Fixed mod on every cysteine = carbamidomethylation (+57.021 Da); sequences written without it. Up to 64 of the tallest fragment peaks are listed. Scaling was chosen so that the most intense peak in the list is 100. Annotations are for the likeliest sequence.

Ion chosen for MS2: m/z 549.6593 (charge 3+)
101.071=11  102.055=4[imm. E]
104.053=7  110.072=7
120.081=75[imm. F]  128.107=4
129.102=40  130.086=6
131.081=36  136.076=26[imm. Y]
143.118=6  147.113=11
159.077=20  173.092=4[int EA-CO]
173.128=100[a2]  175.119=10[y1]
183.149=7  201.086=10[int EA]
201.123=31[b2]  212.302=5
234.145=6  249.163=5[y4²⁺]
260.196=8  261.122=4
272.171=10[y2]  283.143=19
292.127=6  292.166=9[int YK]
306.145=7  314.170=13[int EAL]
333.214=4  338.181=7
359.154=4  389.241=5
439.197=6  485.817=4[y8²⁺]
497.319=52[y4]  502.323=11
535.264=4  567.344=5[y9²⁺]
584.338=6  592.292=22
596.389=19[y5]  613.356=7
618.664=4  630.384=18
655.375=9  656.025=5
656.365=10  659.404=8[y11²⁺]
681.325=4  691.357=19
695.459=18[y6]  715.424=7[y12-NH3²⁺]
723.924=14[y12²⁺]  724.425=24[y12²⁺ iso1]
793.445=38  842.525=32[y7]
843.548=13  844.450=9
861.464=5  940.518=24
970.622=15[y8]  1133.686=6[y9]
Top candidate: TVEALYKFVVPKPR (confident)
Mods: none
Molecular formula: C79H127N19O19
Mass error: +0.3 ppm
Matched intensity: 53%
Backbone bonds with an ion: 10 of 13
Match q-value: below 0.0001
Protein match: Solute carrier family 25 member 3 (Slc25a3, Q8VEM8)
Taxon: Mus musculus
Residues the ladder does not order: T1-V2, A4-L5, P11-K12
Likely also present: KADIGVAMGIVGSDVSK [z=3] - y1 147.113, y2 234.145, y3 333.214, b6 584.338, y6 592.292, b7 655.375, y7 691.357, y9 861.464

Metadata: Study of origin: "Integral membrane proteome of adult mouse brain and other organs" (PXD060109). The specimen is from Mus musculus. For digestion, trypsin was used.